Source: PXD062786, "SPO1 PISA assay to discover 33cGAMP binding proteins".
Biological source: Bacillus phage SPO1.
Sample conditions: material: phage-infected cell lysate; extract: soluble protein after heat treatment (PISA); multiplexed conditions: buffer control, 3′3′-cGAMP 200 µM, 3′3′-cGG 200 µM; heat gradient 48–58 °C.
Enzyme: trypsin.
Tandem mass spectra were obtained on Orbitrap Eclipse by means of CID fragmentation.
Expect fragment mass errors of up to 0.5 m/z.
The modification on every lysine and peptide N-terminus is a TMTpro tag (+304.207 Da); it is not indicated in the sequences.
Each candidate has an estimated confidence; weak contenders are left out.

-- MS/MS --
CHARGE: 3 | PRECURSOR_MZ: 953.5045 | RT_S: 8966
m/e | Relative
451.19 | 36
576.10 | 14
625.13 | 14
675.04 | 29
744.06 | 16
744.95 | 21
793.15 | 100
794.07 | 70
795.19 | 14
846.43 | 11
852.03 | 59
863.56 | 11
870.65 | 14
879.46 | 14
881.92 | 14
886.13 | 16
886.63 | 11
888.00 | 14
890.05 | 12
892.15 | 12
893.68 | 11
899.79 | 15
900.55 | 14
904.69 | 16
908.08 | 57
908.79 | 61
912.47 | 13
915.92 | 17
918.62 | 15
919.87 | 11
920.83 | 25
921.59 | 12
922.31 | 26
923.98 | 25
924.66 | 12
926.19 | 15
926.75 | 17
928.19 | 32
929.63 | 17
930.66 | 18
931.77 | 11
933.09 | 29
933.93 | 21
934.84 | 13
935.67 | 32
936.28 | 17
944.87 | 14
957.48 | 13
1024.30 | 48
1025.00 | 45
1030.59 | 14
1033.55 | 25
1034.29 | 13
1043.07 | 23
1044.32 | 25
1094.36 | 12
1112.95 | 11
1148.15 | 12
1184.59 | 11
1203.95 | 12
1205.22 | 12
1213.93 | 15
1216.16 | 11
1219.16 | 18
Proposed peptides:
1. NVLIAAASGNDGEN[Deamidated]ALSYPASSK (tentative)
2. NVLIAAASGN[Deamidated]DGENALSYPASSK (doubtful)
Too few site-determining ions to place the modification firmly.
Observed mass: 2857.492 Da
Matched peaks for the first candidate: 451.19 [y1]; 625.13 [y3]; 793.15 [y5]; 852.03 [b15 2+]; 879.46 [y14 2+]; 908.79 [b16 2+]; 957.48 [b7]; 1024.30 [b18-H2O 2+]; 1033.55 [b18 2+]; 1044.32 [b8]